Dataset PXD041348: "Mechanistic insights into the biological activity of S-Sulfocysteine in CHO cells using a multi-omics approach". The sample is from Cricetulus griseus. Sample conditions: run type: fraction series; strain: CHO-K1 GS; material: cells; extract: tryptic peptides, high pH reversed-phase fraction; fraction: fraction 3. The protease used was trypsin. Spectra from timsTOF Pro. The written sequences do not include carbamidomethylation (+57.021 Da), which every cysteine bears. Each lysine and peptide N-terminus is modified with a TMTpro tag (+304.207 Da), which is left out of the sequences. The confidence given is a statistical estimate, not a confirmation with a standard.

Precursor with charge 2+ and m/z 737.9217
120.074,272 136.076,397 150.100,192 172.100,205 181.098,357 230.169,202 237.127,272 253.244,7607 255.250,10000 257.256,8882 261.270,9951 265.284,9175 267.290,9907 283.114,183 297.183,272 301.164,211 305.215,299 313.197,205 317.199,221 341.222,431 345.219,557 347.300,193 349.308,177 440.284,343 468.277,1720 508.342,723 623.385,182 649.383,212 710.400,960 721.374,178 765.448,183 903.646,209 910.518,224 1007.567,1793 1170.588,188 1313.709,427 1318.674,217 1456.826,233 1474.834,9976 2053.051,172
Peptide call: YPTVSDGK [probable]
Modifications: only the fixed ones | Elemental formula: C54[13C]14H109N11[15N]4O20 | Precursor mass error: -2.4 ppm | Bonds covered: 4 of 7 | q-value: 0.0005 | Precursor neutral mass: 1473.829 Da
What each peak is:
120.074,272[none] 136.076,397[imm Y] 150.100,192[none] 172.100,205[none] 181.098,357[none] 230.169,202[none] 237.127,272[none] 253.244,7607[none] 255.250,10000[none] 257.256,8882[none] 261.270,9951[none] 265.284,9175[none] 267.290,9907[none] 283.114,183[none] 297.183,272[none] 301.164,211[none] 305.215,299[cleaved tag] 313.197,205[none] 317.199,221[none] 341.222,431[none] 345.219,557[none] 347.300,193[none] 349.308,177[none] 440.284,343[a(1)] 468.277,1720[b(1)] 508.342,723[y(2)] 623.385,182[none] 649.383,212[none] 710.400,960[y(4)] 721.374,178[none] 765.448,183[b(4)] 903.646,209[none] 910.518,224[y(6)] 1007.567,1793[y(7)] 1170.588,188[none] 1313.709,427[none] 1318.674,217[none] 1456.826,233[none] 1474.834,9976[prec] 2053.051,172[none]